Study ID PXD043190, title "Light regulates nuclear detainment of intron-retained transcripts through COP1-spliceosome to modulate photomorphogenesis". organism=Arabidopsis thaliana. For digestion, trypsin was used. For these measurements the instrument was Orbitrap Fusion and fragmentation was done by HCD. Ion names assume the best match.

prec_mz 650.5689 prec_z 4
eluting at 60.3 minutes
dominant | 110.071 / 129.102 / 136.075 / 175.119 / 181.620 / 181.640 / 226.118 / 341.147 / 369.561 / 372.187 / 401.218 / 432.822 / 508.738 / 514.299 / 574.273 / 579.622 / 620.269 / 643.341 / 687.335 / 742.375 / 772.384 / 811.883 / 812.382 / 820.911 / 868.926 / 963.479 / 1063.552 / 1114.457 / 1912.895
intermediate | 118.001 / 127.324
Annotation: {"175.119": "y1 +R", "401.218": "y3 +PE", "514.299": "y4 +L", "643.341": "y5 +E", "772.384": "y6 +E", "1063.552": "y8 +YK", "868.926": "y14 2+", "579.622": "y14 3+", "687.335": "b12 2+", "811.883": "y13-NH3 2+", "226.118": "internal PQ", "341.147": "internal PQD", "110.071": "immonium H", "136.075": "immonium Y", "812.382": "y13-NH3 2+ isotope"}
Plausible peptides:
#1 YNHPTHLPQDVAYYKEELPER	0.90
Formula: C118H171N31O36
Monoisotopic mass: 2598.2503 Da
Precursor mass error: -1.5 ppm
Neutral mass: 2598.246 Da
Order taken from the database: Y1-L7, P8-A12, Y14-K15, P19-E20